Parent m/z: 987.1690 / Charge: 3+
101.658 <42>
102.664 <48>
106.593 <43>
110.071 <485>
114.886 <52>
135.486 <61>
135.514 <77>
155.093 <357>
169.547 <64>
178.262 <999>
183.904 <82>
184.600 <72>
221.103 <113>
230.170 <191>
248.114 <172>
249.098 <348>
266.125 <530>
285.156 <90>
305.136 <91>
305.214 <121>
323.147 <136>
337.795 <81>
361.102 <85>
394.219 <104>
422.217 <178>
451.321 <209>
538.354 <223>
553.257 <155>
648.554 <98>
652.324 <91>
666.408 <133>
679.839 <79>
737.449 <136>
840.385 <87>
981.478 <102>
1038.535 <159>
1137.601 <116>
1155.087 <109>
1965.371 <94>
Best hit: HQGVMVGMGQK[+304.2071]DSYVGDEAQSK[+304.2071], 99%
Elemental formula: C113[13C]14H205N31[15N]4O41S2
Precursor error: +0.9 ppm
Explained intensity: 56%
Backbone bonds with an ion: 12 of 21
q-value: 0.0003
Precursor neutral mass: 2958.485 Da
Residues whose order the peaks leave open: H1-Q2, G7-M8, G9-Y14, G16-E18
Fragment ions:
101.658 <42> [none]
102.664 <48> [none]
106.593 <43> [none]
110.071 <485> [imm. H]
114.886 <52> [none]
135.486 <61> [none]
135.514 <77> [none]
155.093 <357> [none]
169.547 <64> [none]
178.262 <999> [none]
183.904 <82> [none]
184.600 <72> [none]
221.103 <113> [none]
230.170 <191> [none]
248.114 <172> [b_2-H2O]
249.098 <348> [b_2-NH3]
266.125 <530> [b_2]
285.156 <90> [int. QGV]
305.136 <91> [b_3-H2O]
305.214 <121> [whole tag]
323.147 <136> [b_3]
337.795 <81> [none]
361.102 <85> [none]
394.219 <104> [a_4]
422.217 <178> [b_4]
451.321 <209> [y_1]
538.354 <223> [y_2]
553.257 <155> [b_5]
648.554 <98> [none]
652.324 <91> [b_6]
666.408 <133> [y_3]
679.839 <79> [none]
737.449 <136> [y_4]
840.385 <87> [b_8]
981.478 <102> [none]
1038.535 <159> [y_7]
1137.601 <116> [y_8]
1155.087 <109> [none]
1965.371 <94> [none]

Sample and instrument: Biological source: Mus musculus. The sample: material: heart. Digest: trypsin. Instrument: Orbitrap Fusion Lumos, HCD.